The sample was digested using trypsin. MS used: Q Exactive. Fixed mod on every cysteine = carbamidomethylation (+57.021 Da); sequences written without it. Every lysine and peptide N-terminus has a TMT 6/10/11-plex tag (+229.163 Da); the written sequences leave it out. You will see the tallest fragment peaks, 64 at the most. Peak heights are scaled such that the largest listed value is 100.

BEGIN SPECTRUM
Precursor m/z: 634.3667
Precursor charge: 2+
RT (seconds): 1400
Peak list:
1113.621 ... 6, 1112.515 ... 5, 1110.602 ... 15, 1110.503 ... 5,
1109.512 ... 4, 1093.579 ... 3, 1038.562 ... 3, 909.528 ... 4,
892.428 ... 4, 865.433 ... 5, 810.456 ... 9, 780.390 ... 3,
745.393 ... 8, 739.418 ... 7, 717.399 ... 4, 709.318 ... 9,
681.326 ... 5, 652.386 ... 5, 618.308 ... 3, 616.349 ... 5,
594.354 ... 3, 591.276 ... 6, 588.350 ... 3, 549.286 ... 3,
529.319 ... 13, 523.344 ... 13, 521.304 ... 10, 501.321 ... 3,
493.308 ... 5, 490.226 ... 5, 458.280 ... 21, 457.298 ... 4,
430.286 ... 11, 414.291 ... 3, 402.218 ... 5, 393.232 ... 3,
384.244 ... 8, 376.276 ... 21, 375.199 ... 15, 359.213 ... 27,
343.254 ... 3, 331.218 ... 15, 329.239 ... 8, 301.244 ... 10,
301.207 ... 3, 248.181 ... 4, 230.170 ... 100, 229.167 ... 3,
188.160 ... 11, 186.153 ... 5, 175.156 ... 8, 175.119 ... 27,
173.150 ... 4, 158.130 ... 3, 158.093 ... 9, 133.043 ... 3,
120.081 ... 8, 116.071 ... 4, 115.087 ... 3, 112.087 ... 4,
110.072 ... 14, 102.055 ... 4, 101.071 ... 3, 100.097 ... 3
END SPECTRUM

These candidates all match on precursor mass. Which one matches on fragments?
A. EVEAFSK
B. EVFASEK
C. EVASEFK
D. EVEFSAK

C, i.e. EVASEFK. Matched b and y fragment ions: 5 for A, 5 for B, 11 for C and 5 for D.

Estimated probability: 0.99
Peak identities:
- Imm-E, 102.055
- Imm-F, 120.081
- cleaved tag, 230.170
- a1, 331.218
- b1, 359.213
- y1, 376.276
- a2, 430.286
- b2, 458.280
- a3, 501.321
- y2, 523.344
- b3, 529.319
- b4, 616.349
- y3, 652.386
- a5, 717.399
- y4, 739.418
- b5, 745.393
- y5, 810.456
- y6, 909.528